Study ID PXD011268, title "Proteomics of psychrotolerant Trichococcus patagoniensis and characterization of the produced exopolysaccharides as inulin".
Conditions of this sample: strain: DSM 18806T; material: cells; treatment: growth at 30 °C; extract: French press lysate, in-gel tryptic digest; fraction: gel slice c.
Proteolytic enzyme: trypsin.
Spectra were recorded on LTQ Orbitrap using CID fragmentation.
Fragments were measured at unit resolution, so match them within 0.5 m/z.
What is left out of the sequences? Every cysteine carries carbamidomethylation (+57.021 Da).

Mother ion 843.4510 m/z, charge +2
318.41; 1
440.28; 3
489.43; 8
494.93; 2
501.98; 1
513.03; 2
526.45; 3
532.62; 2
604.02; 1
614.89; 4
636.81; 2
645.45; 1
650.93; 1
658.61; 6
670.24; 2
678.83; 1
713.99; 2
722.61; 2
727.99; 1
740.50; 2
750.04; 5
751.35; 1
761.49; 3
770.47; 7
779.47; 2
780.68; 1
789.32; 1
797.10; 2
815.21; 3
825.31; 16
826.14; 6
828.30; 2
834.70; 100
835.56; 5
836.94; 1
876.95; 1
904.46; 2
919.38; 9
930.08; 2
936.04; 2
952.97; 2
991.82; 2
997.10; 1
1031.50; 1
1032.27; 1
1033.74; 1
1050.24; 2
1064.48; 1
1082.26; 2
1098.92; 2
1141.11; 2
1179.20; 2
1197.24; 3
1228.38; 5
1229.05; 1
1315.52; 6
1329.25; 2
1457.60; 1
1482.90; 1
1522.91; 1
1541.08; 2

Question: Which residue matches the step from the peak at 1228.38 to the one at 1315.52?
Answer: Peak-to-peak difference 87.14; matches serine (S), residue mass 87.03.

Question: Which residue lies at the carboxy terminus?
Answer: Lysine (K).

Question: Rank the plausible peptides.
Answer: QIESPVLWEDSVRK (prob. 99%)

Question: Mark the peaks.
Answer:
834.70 precursor-H2O²⁺
919.38 y7
1315.52 y11
1228.38 y10
614.89 y10²⁺
1197.24 b10
779.47 y13²⁺